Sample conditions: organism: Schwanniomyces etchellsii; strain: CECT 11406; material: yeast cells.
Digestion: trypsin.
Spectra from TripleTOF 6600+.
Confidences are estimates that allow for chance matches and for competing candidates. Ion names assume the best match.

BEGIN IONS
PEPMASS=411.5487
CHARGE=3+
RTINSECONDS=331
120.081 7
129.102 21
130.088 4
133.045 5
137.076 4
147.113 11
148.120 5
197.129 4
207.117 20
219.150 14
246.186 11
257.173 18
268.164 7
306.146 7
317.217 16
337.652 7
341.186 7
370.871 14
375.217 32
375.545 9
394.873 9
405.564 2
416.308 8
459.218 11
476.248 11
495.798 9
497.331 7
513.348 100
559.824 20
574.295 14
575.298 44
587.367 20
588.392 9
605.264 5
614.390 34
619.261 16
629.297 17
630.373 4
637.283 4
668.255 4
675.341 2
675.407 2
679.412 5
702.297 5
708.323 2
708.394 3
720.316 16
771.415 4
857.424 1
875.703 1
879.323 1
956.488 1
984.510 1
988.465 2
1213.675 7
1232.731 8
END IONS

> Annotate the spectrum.
y1: 147.11
y2: 246.19
y3: 317.22
y5: 513.35
y5++: 257.17
y6: 614.39
b4: 459.22
b5: 619.26
y1-H2O: 129.10
y1-NH3: 130.09
b6-H2O: 702.30
immonium C(cam): 133.05

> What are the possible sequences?
DKQSC[Carbamidomethyl]TPVAVK - firm

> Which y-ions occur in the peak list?
y1, y2, y3, y5 and y6.

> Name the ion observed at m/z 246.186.
Peak at m/z 246.186, assigned y2: the last 2 residues (VK), charge 1+.

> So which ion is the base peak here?
The signal at m/z 513.348 corresponds to y5, namely the last 5 residues (PVAVK), charge 1+.